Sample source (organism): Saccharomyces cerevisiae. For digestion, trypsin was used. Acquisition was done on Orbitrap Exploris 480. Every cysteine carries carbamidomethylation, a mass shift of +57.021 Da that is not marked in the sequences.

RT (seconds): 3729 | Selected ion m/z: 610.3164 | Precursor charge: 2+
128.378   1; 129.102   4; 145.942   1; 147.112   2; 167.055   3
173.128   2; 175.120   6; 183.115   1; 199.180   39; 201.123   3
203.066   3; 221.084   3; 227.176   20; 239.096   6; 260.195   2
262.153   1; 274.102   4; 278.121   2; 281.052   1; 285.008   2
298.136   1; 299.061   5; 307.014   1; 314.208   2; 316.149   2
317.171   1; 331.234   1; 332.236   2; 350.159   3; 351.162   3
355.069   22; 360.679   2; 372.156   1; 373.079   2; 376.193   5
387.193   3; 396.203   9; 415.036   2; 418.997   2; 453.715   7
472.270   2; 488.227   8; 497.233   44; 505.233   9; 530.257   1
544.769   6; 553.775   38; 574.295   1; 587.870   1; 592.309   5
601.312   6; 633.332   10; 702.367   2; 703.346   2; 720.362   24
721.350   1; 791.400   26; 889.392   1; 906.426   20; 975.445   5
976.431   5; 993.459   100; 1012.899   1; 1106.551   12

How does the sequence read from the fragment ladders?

A neutral mass of 1218.618 Da follows from the precursor at m/z 610.3164 with charge 2+.

Series: y; read from: C-terminus; start: water plus a proton (19.018):
y1 175.120: +156.102 = R
y2 262.153: +87.033 = S
y3 376.193: +114.040 = N
y4 505.233: +129.040 = E
y5 633.332: +128.099 = K
y6 720.362: +87.030 = S
y7 791.400: +71.038 = A
y8 906.426: +115.026 = D
y9 993.459: +87.033 = S
y10 1106.551: +113.092 = L/I
Remaining mass between the last y ion and MH+: 113.07 = L/I

Take a proton (1.007) as the start and read the b series from the N-terminus:
b2 227.176: +226.169 = tentatively L/I + L/I
b3 314.208: +87.032 = S

So the match is ILSDASKENSR, and its mass works out to 1218.620 Da. Telling L from I takes more than these masses.

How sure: 99%
Fragment ions:
y9	993.459
y9++	497.233
a2	199.180
y10++	553.775
y7	791.400
y6	720.362
y8	906.426
b2	227.176
y10	1106.551
y5	633.332
y4	505.233
y7++	396.203
y9-H2O++	488.227
y8++	453.715
precursor-H2O++	601.312
y10-H2O++	544.769
y1	175.120
y9-NH3	976.431
y9-H2O	975.445
y3	376.193
internal SDA	274.102
internal SD	203.066
internal LS	201.123
internal LSD	316.149
internal LS-CO	173.128
b3	314.208
y5++	317.171
y8-NH3	889.392
y2	262.153